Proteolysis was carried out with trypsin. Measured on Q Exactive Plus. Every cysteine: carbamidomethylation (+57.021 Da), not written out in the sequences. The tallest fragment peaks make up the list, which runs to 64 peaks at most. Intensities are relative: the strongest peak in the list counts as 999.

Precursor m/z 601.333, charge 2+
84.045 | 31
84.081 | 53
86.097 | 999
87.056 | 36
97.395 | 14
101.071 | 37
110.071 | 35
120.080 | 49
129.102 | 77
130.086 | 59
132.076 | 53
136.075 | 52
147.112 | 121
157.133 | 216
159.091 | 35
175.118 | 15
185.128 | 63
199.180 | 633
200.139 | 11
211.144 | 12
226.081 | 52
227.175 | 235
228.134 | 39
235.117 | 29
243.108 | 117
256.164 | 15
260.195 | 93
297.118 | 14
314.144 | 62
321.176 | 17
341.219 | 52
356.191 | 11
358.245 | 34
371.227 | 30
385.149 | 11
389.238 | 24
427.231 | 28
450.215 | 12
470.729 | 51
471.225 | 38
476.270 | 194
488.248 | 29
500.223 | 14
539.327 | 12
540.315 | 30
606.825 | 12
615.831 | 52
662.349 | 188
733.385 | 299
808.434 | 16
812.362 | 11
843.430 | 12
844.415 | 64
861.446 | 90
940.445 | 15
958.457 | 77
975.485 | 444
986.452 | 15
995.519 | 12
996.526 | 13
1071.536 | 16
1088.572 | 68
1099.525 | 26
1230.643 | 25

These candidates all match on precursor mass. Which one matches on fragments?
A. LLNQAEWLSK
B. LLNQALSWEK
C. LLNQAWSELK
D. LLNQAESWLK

The answer is C, LLNQAWSELK. Matched b and y ion counts: 10 for A, 10 for B, 13 for C and 11 for D.

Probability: 0.99
Fragment assignments: 86.097 Imm-L/I | 199.180 a2 | 975.485 y8 | 733.385 y6 | 227.175 b2 | 476.270 y4 | 662.349 y5 | 147.112 y1 | 243.108 int NQ | 260.195 y2 | 861.446 y7 | 958.457 y8-NH3 | 129.102 y1-H2O | 1088.572 y9 | 844.415 y7-NH3 | 314.144 int NQA | 130.086 y1-NH3 | 84.081 Imm-K-NH3 | 341.219 b3 | 228.134 int LN | 101.071 Imm-Q | 87.056 Imm-N | 159.091 Imm-W | 84.045 Imm-E-H2O | 540.315 b5 | 371.227 y3-H2O | 488.248 y8 2+ | 427.231 int LNQA | 389.238 y3 | 1071.536 y9-NH3 | 500.223 int NQAW | 843.430 y7-H2O | 356.191 int LNQ | 200.139 int LN-CO